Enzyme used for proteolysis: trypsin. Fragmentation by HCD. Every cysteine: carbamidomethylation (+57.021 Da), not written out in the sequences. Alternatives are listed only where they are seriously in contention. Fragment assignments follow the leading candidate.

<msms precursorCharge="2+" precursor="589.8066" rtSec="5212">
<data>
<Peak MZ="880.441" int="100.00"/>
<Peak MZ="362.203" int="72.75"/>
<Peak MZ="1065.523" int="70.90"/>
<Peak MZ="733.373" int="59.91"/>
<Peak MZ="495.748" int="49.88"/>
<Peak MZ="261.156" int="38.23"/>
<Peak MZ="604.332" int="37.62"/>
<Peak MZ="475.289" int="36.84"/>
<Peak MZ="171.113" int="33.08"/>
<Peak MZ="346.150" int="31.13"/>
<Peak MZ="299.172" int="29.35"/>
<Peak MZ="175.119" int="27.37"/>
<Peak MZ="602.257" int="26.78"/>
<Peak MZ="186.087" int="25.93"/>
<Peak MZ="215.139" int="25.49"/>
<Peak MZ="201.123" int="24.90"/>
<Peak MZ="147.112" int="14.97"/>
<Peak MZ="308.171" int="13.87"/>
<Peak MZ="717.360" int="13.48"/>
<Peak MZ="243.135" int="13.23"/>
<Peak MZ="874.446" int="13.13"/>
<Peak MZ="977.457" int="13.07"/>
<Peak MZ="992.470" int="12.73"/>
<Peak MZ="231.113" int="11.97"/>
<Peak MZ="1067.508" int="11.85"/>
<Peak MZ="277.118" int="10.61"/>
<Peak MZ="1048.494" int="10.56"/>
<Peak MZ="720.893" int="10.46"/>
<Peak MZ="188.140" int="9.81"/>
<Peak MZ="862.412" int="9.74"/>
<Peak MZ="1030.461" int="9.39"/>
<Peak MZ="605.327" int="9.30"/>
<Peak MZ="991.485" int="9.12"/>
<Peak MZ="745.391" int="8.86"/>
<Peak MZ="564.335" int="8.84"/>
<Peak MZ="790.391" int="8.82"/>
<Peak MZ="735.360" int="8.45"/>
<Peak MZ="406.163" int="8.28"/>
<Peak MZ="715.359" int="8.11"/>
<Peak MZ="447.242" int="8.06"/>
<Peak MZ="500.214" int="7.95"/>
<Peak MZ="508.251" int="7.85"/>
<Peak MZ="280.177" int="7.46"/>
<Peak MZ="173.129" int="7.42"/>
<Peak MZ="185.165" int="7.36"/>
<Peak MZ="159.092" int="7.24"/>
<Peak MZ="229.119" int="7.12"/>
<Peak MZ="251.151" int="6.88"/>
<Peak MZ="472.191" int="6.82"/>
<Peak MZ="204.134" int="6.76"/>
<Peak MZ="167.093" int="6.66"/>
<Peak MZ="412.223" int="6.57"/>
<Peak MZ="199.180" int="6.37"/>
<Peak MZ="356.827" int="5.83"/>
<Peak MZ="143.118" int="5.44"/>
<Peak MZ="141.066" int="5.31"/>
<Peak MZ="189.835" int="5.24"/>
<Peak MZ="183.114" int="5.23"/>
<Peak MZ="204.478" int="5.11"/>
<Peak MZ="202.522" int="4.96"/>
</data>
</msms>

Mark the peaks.
y1 147.112, y2 204.134, y3 261.156, y4 362.203, y5 475.289, y6 604.332, y7 733.373, y8 880.441, y10 1065.523, b2 171.113, b3 299.172, y7-18 715.359, y9-18^2 495.748, y10-17 1048.494, a2 143.118, int GQ 186.087, int LT 215.139, int EL 243.135, int FE 277.118, int FEE 406.163

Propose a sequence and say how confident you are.
LGQFEELTGGK
Confidence in the match: 0.99
Other contenders: n/a

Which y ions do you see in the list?
y1, y2, y3, y4, y5, y6, y7, y8 and y10.

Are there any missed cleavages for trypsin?
No site was missed.

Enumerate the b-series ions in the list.
b2 and b3.

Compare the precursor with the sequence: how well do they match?
Referenced to the computed m/z of 589.8062, the error is +0.6 ppm.